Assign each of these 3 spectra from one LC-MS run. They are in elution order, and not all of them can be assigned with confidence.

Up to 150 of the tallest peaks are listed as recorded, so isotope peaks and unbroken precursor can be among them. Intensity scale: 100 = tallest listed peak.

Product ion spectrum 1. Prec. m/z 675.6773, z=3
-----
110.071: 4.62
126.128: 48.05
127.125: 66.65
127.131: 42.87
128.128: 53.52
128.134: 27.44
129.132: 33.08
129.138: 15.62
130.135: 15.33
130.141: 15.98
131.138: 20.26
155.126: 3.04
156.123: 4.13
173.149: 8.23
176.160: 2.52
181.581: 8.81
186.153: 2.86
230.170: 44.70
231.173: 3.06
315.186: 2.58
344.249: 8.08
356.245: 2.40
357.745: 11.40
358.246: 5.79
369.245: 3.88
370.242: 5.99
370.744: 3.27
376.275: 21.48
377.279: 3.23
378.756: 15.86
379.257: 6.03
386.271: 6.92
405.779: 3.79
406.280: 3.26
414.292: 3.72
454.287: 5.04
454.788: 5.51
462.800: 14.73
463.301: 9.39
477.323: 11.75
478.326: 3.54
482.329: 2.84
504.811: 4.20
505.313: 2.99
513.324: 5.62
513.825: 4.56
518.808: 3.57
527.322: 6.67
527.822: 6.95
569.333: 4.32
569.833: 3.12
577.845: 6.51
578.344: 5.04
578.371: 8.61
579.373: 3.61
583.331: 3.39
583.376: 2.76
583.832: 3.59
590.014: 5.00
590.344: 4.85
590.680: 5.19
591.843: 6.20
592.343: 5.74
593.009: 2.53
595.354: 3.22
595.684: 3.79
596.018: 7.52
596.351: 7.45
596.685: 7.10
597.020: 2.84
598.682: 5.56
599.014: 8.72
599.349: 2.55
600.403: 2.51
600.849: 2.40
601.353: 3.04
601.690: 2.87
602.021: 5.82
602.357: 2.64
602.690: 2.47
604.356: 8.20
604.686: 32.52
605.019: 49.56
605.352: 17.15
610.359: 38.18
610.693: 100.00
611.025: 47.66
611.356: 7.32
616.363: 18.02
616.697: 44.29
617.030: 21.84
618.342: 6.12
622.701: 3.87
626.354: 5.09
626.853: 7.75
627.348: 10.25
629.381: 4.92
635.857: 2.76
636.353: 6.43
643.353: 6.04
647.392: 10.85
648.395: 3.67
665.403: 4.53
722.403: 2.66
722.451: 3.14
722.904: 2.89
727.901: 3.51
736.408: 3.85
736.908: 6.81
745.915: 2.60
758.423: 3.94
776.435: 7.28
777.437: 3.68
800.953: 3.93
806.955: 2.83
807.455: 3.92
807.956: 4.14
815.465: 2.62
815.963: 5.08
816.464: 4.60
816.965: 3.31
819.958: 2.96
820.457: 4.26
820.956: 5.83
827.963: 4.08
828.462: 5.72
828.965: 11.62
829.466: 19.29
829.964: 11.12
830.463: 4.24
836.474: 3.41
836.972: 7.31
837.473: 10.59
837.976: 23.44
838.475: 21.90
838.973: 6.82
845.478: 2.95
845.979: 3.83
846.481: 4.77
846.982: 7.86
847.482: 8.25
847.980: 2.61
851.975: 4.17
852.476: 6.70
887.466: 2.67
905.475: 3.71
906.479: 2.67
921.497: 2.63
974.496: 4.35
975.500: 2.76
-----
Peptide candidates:
1) [+229.1629]-RITRVS[+79.9663]EES[+79.9663]TTK[+229.1629] - 0.85
Theoretical neutral mass: 2024.0110 Da
Explained intensity: 38%
Measured neutral mass: 2024.010 Da
Fragment matches: 126.128 is reporter, 127.125 is reporter, 127.131 is reporter, 128.128 is reporter, 128.134 is reporter, 129.132 is reporter, 129.138 is reporter, 130.135 is reporter, 130.141 is reporter, 131.138 is reporter, 230.170 is intact tag, 231.173 is intact tag isotope, 370.242 is b4-NH3 2+, 370.744 is b4-NH3 2+ isotope, 376.275 is y1, 377.279 is y1 isotope, 378.756 is b4 2+, 379.257 is b4 2+ isotope, 386.271 is b1, 462.800 is b6-H3PO4 2+, 463.301 is b6-H3PO4 2+ isotope, 477.323 is y2, 478.326 is y2 isotope, 482.329 is b2-NH3, 527.322 is b7-H3PO4 2+, 527.822 is b7-H3PO4 2+ isotope, 578.371 is y3, 579.373 is y3 isotope, 583.376 is b3-NH3, 591.843 is b8-H3PO4 2+, 592.343 is b8-H3PO4 2+ isotope, 600.403 is b3, 647.392 is y4-H3PO4, 648.395 is y4-H3PO4 isotope, 776.435 is y5-H3PO4, 777.437 is y5-H3PO4 isotope, 905.475 is y6-H3PO4, 906.479 is y6-H3PO4 isotope

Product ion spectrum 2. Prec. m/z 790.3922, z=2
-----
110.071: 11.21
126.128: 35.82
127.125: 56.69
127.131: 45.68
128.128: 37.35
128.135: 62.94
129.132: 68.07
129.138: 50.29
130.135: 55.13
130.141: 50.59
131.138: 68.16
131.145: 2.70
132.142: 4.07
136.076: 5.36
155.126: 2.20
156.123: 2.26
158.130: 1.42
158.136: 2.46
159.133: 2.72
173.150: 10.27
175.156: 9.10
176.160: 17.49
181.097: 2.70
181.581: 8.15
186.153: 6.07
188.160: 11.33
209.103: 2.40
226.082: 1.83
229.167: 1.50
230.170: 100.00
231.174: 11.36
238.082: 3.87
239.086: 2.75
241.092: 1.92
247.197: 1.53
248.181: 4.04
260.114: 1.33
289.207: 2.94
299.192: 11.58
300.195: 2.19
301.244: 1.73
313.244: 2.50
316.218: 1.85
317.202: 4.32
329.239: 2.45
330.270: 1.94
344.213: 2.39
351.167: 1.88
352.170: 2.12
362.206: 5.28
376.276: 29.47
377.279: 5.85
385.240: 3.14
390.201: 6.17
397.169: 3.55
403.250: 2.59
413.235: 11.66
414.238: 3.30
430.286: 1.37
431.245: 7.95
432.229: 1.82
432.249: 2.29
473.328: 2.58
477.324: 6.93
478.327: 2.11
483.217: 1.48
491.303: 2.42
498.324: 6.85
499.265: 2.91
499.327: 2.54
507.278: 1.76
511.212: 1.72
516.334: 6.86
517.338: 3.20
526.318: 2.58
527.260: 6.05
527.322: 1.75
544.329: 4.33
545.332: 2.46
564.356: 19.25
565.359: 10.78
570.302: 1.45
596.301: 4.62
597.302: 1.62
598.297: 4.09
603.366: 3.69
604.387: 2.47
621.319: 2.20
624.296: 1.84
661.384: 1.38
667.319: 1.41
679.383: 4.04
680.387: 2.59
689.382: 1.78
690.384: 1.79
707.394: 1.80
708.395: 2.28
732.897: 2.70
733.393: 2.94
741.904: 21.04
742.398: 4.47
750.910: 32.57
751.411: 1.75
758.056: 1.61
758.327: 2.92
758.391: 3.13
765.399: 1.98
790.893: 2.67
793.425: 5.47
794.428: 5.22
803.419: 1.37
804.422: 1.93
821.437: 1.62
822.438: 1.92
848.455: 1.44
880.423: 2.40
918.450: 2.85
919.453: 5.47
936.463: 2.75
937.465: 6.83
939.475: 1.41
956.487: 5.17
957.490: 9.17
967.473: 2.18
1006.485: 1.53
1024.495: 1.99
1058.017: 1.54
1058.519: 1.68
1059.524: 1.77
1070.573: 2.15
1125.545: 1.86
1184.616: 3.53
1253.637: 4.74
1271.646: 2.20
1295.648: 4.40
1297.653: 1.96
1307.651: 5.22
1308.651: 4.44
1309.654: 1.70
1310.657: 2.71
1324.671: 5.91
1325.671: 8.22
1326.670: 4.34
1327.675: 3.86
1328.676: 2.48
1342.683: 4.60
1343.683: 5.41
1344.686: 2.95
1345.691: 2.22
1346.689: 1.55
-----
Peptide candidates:
1) [+229.1629]-S[+79.9663]NIYNDSTK[+229.1629] - 0.99
Theoretical neutral mass: 1578.7696 Da
Explained intensity: 64%
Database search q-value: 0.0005
Measured neutral mass: 1578.770 Da
Fragment matches: 126.128 is reporter, 127.125 is reporter, 127.131 is reporter, 128.128 is reporter, 128.135 is reporter, 129.132 is reporter, 129.138 is reporter, 130.135 is reporter, 130.141 is reporter, 131.138 is reporter, 131.145 is reporter, 132.142 is reporter isotope, 136.076 is immonium Y, 230.170 is intact tag, 231.174 is intact tag isotope, 376.276 is y1, 377.279 is y1 isotope, 397.169 is b1, 413.235 is b2-H3PO4, 414.238 is b2-H3PO4 isotope, 477.324 is y2, 478.327 is y2 isotope, 483.217 is a2, 511.212 is b2, 526.318 is b3-H3PO4, 527.322 is b3-H3PO4 isotope, 564.356 is y3, 565.359 is y3 isotope, 596.301 is a3, 597.302 is a3 isotope, 624.296 is b3, 679.383 is y4, 680.387 is y4 isotope, 689.382 is b4-H3PO4, 793.425 is y5, 794.428 is y5 isotope, 803.419 is b5-H3PO4, 918.450 is b6-H3PO4, 956.487 is y6

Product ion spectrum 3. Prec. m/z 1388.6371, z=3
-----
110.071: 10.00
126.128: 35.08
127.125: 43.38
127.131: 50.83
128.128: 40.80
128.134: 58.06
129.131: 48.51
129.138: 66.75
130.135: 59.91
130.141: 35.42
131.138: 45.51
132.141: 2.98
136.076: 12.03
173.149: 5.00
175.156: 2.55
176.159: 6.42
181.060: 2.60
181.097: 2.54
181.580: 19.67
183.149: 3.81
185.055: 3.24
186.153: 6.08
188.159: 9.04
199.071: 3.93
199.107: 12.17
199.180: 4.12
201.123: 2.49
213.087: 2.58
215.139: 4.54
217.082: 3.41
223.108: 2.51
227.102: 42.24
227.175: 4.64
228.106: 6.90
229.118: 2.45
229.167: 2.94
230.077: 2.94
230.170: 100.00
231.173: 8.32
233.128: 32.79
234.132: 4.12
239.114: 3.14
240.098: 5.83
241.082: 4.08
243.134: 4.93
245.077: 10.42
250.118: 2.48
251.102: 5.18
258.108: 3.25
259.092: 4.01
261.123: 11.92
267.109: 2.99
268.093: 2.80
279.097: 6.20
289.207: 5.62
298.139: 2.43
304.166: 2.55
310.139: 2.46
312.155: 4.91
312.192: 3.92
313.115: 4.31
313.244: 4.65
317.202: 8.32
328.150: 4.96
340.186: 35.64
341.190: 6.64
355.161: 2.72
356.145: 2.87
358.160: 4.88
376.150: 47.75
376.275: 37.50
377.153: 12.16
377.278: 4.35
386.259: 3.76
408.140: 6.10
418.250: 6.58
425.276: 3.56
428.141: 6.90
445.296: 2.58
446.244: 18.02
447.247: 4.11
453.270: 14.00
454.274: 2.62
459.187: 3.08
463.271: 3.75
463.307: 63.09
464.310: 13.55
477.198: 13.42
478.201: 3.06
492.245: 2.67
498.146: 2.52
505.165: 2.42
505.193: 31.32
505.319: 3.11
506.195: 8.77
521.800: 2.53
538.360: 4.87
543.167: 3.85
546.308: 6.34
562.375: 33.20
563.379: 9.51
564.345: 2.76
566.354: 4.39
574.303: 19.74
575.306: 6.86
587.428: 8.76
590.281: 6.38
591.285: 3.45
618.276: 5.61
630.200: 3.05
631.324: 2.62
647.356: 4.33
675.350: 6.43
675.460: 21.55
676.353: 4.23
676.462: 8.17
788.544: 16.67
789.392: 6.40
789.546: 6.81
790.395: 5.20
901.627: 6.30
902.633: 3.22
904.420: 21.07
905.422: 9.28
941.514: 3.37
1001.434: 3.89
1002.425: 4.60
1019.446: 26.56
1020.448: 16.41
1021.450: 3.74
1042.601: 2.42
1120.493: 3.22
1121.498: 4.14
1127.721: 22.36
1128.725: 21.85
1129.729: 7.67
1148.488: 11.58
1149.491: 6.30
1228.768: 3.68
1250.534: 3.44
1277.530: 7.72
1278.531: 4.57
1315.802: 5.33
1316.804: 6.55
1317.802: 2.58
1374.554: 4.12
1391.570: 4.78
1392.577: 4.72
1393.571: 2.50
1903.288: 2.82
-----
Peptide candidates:
1) [+229.1629]-SEQTNDDEENS[+79.9663]DTDNDLPYDEISTPEILLVSK[+229.1629] - 0.40
2) [+229.1629]-SEQTNDDEENSDTDNDLPY[+79.9663]DEISTPEILLVSK[+229.1629] - 0.30
3) [+229.1629]-SEQTNDDEENSDT[+79.9663]DNDLPYDEISTPEILLVSK[+229.1629] - 0.25
Measured neutral mass: 4162.889 Da
Fragment matches (top candidate): 126.128 is reporter, 127.125 is reporter, 127.131 is reporter, 128.128 is reporter, 128.134 is reporter, 129.131 is reporter, 129.138 is reporter, 130.135 is reporter, 130.141 is reporter, 131.138 is reporter, 132.141 is reporter isotope, 136.076 is immonium Y, 230.170 is intact tag, 231.173 is intact tag isotope, 289.207 is a1, 310.139 is int. TPE-H2O, 317.202 is b1, 328.150 is int. TPE, 340.186 is int. PEI, 341.190 is int. PEI isotope, 358.160 is int. DEI, 376.150 is int. PYD, 376.275 is y1, 377.153 is int. PYD isotope, 377.278 is y1 isotope, 386.259 is y5-NH3 2+, 408.140 is int. YDE, 418.250 is a2, 445.296 is y2-H2O, 446.244 is b2, 447.247 is b2 isotope, 453.270 is int. PEIL, 454.274 is int. PEIL isotope, 463.307 is y2, 464.310 is y2 isotope, 505.193 is int. PYDE, 506.195 is int. PYDE isotope, 546.308 is a3, 562.375 is y3, 563.379 is y3 isotope, 566.354 is int. PEILL, 574.303 is b3, 575.306 is b3 isotope, 618.276 is int. PYDEI, 647.356 is a4, 675.350 is b4, 675.460 is y4, 676.353 is b4 isotope, 676.462 is y4 isotope, 788.544 is y5, 789.392 is b5, 789.546 is y5 isotope, 790.395 is b5 isotope, 901.627 is y6, 902.633 is y6 isotope, 904.420 is b6, 905.422 is b6 isotope, 1001.434 is b7-H2O, 1002.425 is b7-NH3, 1019.446 is b7, 1020.448 is b7 isotope, 1021.450 is b7 2nd isotope, 1120.493 is a8, 1121.498 is a8 isotope, 1127.721 is y8, 1128.725 is y8 isotope, 1129.729 is y8 2nd isotope, 1148.488 is b8, 1149.491 is b8 isotope, 1228.768 is y9, 1277.530 is b9, 1278.531 is b9 isotope, 1315.802 is y10, 1316.804 is y10 isotope, 1317.802 is y10 2nd isotope, 1374.554 is b10-NH3, 1391.570 is b10, 1392.577 is b10 isotope, 1393.571 is b10 2nd isotope

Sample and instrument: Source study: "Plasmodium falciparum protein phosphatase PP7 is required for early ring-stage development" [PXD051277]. Organism of origin: Plasmodium falciparum 3D7. Experimental condition: strain: 3D7 DiCre PP7-HA:loxP; material: schizonts (saponin-lysed parasite pellet); medium: RPMI 1640 with Albumax II in human erythrocytes; extract: SMOAC phosphopeptide enrichment, basic reversed-phase fractionation; tmt channels: vehicle (DMSO) vs rapamycin-induced PP7 disruption, 5 each; fraction: fraction 4. The digest was prepared with trypsin. Acquired on Orbitrap Eclipse with HCD.